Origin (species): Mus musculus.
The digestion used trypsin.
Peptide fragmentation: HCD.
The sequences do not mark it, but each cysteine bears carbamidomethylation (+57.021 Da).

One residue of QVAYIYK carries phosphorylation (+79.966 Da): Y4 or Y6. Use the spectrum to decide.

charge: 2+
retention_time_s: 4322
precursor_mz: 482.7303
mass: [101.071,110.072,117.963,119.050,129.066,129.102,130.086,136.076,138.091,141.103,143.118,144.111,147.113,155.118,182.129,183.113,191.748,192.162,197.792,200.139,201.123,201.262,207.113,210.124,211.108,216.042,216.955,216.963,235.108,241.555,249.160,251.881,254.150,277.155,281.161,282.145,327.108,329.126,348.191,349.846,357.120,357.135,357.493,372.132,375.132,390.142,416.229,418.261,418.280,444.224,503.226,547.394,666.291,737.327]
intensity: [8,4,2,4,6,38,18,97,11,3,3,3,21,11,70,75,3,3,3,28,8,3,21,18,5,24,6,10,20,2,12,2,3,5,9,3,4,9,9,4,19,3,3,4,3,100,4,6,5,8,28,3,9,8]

Y6 accounts for y2 at 390.142 and y3 at 503.226, which Y4 cannot do. The residue carrying it is Y6: QVAYIY(ph)K.

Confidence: 0.99
Ions assigned: 147.113 y1 | 390.142 y2 | 503.226 y3 | 666.291 y4 | 737.327 y5 | 129.102 y1-H2O | 130.086 y1-NH3 | 372.132 y2-H2O | 210.124 b2-H2O | 211.108 b2-NH3 | 281.161 b3-H2O | 282.145 b3-NH3 | 444.224 b4-H2O | 101.071 a1 | 200.139 a2 | 207.113 internal-AY-CO | 235.108 internal-AY | 249.160 internal-YI-CO | 277.155 internal-YI | 329.126 internal-IY(ph)-CO | 348.191 internal-AYI | 357.120 internal-IY(ph) | 136.076 imm. Y | 216.042 imm. Y(ph)